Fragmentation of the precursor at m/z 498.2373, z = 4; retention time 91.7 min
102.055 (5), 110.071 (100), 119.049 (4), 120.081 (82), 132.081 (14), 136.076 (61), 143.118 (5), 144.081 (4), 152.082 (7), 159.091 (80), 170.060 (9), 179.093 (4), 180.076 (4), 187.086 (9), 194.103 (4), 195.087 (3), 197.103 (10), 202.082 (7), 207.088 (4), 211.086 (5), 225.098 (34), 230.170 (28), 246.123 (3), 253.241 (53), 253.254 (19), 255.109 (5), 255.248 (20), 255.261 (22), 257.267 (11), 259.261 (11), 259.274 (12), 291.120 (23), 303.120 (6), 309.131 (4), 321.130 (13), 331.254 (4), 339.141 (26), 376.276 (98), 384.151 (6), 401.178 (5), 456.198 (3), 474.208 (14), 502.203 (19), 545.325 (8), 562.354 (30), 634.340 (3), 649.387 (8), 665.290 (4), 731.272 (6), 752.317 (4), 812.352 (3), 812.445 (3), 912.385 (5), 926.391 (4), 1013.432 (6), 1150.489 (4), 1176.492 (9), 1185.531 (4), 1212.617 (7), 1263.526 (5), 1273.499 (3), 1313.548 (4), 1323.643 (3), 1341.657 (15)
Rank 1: HSNYFEDREYSWK(+229.16)
Confidence: 99%
Mods: a TMT 6/10/11-plex tag on K13
Chemical formula: C88[13C]4H125N22[15N]O27
Monoisotopic mass: 1988.9220 Da
Error: -0.9 ppm
Matched intensity: 66%
Cleavages seen: 9 of 12
Neutral mass: 1988.920 Da
Order taken from the database: H1-S2, D7-E9
Annotated peaks: 376.28: y1; 562.35: y2; 649.39: y3; 812.45: y4; 1212.62: y7; 1341.66: y8; 225.10: b2; 339.14: b3; 502.20: b4; 545.33: y2-NH3; 1323.64: y8-H2O; 207.09: b2-H2O; 321.13: b3-H2O; 197.10: a2; 474.21: a4; 202.08: int(SN); 401.18: int(EDR); 102.06: Imm-E; 110.07: Imm-H; 120.08: Imm-F; 136.08: Imm-Y; 159.09: Imm-W; 230.17: whole tag

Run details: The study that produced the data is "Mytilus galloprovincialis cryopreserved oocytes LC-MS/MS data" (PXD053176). Biological source: Mytilus galloprovincialis. Sample details: material: oocytes; multiplexed conditions: seawater control, DMSO 1.5 M, ethylene glycol 1.5 M, each cryoprotectant with flash freezing or monitored slow freezing; fraction: 3. Cleaved with trypsin. Analysis was carried out on LTQ Orbitrap Elite.